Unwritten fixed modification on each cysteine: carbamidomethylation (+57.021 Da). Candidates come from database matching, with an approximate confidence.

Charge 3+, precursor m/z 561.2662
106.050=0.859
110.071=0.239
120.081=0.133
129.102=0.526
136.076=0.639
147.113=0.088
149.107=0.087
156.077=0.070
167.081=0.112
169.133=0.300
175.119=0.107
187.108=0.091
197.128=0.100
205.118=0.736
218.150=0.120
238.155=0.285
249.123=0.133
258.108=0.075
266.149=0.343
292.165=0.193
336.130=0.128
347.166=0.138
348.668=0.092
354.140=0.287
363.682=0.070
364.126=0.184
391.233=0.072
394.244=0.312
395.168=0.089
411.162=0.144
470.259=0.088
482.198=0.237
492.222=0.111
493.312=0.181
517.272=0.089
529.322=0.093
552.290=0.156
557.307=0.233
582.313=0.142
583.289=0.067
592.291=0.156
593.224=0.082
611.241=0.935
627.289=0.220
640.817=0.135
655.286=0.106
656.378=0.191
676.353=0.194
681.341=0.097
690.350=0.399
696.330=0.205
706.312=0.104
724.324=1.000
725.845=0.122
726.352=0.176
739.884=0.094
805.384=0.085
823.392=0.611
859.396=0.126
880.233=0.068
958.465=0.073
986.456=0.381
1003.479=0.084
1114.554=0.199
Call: TDHGAEIVYKS(ph)PVVS
Assignment confidence: secure
Mods: phosphorylation on S11
Error: +0.4 ppm
Explained intensity: 66%
Cleavages seen: 10 of 14
From protein: Microtubule-associated protein tau (MAPT, P10636)
Taxon: Homo sapiens
Neutral mass: 1680.777 Da
Cleavage: one end was not made by the enzyme
Assignments: {"y1": 106.050, "y2": 205.118, "y6": 696.330, "y6 2+": 348.668, "y7": 859.396, "y8": 958.465, "b3": 354.140, "b4": 411.162, "b5": 482.198, "b6": 611.241, "b7": 724.324, "b8": 823.392, "b9": 986.456, "b10": 1114.554, "y2-H2O": 187.108, "y5-H3PO4": 470.259, "b3-H2O": 336.130, "b6-H2O": 593.224, "b7-H2O": 706.312, "b8-H2O": 805.384, "b11-H3PO4 2+": 592.291, "b12-H3PO4 2+": 640.817, "b13-H3PO4 2+": 690.350, "b14-H3PO4 2+": 739.884, "int. PV-CO": 169.133, "int. PV": 197.128, "int. GAE": 258.108, "int. YK": 292.165, "int. S(ph)PV": 364.126, "int. VYK": 391.233, "int. HGAE": 395.168, "int. KS(ph)PV": 492.222, "imm. H": 110.071, "imm. Y": 136.076}

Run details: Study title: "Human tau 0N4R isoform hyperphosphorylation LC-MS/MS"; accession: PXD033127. The sample material stems from Homo sapiens. Recorded for this sample: material: recombinant tau 0N4R protein; genotype: wild type tau; treatment: PKA then SAPK4 phosphorylation. Digestion protease: trypsin. Data were collected on Q Exactive.